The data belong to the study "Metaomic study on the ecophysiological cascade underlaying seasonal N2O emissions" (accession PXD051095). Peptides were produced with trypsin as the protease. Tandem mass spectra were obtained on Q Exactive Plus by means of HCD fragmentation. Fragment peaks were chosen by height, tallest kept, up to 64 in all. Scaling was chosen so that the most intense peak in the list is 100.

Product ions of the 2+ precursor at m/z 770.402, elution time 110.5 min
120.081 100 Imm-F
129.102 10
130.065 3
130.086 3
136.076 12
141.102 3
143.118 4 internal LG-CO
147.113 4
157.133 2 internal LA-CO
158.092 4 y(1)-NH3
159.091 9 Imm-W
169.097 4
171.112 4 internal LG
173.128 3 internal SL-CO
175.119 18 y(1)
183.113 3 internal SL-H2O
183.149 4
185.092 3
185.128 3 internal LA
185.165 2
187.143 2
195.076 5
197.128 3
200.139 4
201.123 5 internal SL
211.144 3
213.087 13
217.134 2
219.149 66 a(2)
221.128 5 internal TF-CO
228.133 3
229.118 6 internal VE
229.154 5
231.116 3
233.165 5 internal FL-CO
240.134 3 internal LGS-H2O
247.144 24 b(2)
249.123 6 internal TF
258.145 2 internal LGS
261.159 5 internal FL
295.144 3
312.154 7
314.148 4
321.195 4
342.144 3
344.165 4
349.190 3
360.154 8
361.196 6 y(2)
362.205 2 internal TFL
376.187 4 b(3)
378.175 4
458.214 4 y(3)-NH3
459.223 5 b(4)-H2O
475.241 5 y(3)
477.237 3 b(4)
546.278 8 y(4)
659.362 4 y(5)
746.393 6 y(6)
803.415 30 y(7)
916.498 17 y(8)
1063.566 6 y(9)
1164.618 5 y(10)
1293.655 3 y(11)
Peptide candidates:
#1 FVETFLGSLANWR (0.99)
Mods: none | Elemental formula: C73H106N18O19 | Share of listed intensity explained: 75% | Backbone bonds with an ion: 11 of 12 | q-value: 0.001 | From protein: Superoxide dismutase (ACCUM_4050, A0A5S4EMR0) | Measured neutral mass: 1538.789 Da | Order not shown by the fragments: F1-V2